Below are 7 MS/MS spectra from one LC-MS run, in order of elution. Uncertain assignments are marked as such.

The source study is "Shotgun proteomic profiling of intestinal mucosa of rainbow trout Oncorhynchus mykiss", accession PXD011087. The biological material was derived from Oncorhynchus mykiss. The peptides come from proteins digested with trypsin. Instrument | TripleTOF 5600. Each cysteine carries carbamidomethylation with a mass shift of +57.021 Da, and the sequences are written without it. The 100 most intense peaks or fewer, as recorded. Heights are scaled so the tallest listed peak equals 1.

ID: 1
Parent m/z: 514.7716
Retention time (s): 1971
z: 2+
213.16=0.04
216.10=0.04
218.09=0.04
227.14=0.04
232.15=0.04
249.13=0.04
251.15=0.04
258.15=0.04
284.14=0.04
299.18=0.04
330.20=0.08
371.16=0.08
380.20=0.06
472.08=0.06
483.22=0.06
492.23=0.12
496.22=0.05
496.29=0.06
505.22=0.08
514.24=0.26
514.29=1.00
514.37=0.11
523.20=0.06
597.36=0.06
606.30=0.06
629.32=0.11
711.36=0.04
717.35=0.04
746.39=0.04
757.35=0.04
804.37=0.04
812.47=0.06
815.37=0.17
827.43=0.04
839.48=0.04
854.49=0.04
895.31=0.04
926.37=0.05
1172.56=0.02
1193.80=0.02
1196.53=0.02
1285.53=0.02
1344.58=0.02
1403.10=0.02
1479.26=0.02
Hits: no confident match
Observed mass: 1027.529 Da

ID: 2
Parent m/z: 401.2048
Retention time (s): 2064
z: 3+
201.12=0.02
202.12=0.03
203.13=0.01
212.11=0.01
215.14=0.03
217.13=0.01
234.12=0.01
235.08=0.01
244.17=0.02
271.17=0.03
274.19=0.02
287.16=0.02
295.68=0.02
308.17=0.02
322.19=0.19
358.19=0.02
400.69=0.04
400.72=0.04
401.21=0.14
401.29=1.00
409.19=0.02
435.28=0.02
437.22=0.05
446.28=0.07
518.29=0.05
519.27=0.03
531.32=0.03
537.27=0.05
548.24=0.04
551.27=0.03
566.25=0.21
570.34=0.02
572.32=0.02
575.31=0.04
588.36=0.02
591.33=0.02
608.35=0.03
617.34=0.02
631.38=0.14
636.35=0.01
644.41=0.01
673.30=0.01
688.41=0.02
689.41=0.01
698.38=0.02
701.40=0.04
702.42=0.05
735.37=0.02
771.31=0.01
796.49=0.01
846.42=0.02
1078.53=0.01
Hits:
- GLHQTVEDFR - 85%
Observed mass: 1200.593 Da
Order not shown by the fragments: G1-H3, Q4-T5, F9-R10
Identified fragments: 322.19 -> y2 | 437.22 -> y3 | 566.25 -> y4 | 308.17 -> b3 | 537.27 -> b5 | 636.35 -> b6 | 548.24 -> y4-H2O | 519.27 -> b5-H2O | 608.35 -> a6

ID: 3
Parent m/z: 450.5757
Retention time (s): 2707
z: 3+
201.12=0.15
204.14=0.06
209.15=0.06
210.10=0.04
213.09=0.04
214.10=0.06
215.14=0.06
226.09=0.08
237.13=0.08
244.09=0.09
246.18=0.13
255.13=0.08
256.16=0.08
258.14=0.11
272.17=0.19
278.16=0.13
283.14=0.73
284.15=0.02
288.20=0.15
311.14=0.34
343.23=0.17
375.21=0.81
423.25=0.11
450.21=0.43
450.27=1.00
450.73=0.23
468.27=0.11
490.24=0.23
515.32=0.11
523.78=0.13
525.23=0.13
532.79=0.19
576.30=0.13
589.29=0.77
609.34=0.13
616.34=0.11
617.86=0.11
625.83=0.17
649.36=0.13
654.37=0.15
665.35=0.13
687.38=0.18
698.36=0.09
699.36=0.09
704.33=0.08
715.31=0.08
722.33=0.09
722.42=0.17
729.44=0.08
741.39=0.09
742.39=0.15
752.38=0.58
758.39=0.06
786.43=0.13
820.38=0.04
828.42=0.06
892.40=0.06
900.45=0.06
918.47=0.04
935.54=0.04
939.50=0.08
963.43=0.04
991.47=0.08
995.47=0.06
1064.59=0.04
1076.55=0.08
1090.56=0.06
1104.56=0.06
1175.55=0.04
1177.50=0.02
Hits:
- DGLENVHLEPVK - 45%
Observed mass: 1348.705 Da
Identified fragments: 246.18 -> y2 | 343.23 -> y3 | 722.42 -> y6 | 935.54 -> y8 | 468.27 -> y8^2 | 1064.59 -> y9 | 532.79 -> y9^2 | 523.78 -> y9-H2O^2 | 258.14 -> a3

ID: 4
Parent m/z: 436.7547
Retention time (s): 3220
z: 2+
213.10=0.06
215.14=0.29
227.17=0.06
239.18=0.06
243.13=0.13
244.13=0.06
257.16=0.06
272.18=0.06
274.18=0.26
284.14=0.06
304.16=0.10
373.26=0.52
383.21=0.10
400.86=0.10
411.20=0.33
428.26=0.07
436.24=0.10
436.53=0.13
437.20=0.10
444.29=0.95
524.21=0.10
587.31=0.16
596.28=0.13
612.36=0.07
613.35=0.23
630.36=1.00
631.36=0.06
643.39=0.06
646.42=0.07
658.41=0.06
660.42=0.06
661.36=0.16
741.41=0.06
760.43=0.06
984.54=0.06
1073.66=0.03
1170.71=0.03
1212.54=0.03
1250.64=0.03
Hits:
- ELWAVVR - 80%
Observed mass: 871.495 Da
Identified fragments: 274.18 -> y2 | 373.26 -> y3 | 444.29 -> y4 | 630.36 -> y5 | 257.16 -> y2-NH3 | 613.35 -> y5-NH3 | 411.20 -> b3-H2O | 215.14 -> a2 | 631.36 -> y5 isotope

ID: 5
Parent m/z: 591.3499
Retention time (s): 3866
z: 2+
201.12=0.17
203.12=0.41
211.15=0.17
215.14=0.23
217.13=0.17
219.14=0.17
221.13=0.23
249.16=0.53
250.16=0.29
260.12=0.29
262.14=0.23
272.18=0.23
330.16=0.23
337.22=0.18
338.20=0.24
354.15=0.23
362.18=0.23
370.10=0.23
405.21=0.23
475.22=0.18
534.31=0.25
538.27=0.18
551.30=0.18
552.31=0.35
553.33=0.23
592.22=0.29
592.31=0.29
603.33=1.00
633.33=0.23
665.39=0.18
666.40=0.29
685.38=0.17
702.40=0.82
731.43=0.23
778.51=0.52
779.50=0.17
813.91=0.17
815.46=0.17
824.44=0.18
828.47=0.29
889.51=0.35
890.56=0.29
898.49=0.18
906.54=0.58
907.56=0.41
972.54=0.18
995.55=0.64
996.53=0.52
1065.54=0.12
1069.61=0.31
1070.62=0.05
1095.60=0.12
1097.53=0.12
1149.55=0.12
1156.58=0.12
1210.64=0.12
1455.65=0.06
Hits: no peptide assigned
Observed mass: 1180.685 Da

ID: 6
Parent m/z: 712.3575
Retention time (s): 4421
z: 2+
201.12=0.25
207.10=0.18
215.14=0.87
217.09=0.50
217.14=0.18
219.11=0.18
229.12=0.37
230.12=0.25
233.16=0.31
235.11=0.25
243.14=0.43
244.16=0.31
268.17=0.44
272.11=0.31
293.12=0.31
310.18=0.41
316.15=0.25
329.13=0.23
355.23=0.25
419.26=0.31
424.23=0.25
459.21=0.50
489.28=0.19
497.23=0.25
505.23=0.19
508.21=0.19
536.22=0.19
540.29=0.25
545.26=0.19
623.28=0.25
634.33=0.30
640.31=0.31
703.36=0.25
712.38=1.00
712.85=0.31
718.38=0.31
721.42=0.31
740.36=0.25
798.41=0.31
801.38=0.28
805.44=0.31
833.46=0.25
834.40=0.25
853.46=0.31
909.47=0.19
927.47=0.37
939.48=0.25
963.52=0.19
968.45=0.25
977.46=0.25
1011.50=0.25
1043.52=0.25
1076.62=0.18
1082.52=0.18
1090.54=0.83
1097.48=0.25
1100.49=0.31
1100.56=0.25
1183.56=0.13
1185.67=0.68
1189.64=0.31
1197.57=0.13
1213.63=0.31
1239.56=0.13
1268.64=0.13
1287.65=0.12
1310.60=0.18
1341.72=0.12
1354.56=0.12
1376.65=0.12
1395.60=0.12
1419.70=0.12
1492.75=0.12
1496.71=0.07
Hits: unassigned
Observed mass: 1422.700 Da

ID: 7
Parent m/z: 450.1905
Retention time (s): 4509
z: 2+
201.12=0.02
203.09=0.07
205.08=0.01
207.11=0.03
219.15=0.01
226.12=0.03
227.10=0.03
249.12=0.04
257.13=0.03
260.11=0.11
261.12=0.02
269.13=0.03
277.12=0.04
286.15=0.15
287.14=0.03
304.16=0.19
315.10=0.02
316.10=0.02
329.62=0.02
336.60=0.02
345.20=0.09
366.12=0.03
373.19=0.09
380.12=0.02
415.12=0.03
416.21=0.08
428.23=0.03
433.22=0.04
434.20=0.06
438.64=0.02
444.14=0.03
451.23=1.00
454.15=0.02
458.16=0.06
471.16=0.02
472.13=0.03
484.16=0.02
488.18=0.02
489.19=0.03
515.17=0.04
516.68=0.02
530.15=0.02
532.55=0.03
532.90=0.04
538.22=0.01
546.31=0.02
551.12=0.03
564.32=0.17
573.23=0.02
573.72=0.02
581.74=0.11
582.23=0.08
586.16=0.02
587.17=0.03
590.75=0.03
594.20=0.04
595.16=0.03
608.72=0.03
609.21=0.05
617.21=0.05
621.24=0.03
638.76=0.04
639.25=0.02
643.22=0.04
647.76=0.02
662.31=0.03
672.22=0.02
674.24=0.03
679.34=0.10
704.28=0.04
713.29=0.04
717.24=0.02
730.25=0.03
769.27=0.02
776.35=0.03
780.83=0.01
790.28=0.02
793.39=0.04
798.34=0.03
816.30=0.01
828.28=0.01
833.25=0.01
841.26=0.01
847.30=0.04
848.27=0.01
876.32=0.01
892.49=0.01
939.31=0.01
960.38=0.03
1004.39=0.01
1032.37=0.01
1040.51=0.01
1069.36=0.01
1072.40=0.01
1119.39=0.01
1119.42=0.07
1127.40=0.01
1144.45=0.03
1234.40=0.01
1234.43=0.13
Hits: not identified
Observed mass: 898.366 Da